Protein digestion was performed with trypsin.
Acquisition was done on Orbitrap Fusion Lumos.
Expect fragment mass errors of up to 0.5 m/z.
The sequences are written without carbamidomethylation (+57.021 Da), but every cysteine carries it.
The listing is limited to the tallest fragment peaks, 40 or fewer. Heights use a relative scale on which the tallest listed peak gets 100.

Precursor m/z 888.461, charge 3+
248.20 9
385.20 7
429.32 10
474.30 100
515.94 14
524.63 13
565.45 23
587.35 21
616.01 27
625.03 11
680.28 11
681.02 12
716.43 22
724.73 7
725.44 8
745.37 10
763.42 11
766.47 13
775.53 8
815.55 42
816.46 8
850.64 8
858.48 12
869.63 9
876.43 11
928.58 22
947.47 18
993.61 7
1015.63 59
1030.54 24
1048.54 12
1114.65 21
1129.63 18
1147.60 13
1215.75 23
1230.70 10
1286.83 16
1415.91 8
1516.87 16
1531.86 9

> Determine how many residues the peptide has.
26 residues in total.

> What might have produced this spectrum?
LM[Oxidation]AGSEGTLATVTEATVSLVEIPETK
Posterior probability: 99%

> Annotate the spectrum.
248.20 -> y2; 474.30 -> y4; 587.35 -> y5; 616.01 -> b13-H2O²⁺; 625.03 -> b13²⁺; 680.28 -> b14-H2O²⁺; 716.43 -> y6; 724.73 -> b15²⁺; 745.37 -> b8-H2O; 763.42 -> b8; 766.47 -> b16-H2O²⁺; 775.53 -> b16²⁺; 815.55 -> y7; 816.46 -> y7 13C; 858.48 -> b9-H2O; 876.43 -> b9; 928.58 -> y8; 947.47 -> b10; 1015.63 -> y9; 1048.54 -> b11; 1114.65 -> y10; 1147.60 -> b12; 1215.75 -> y11; 1230.70 -> b13-H2O; 1286.83 -> y12; 1415.91 -> y13; 1516.87 -> y14; 1531.86 -> b16-H2O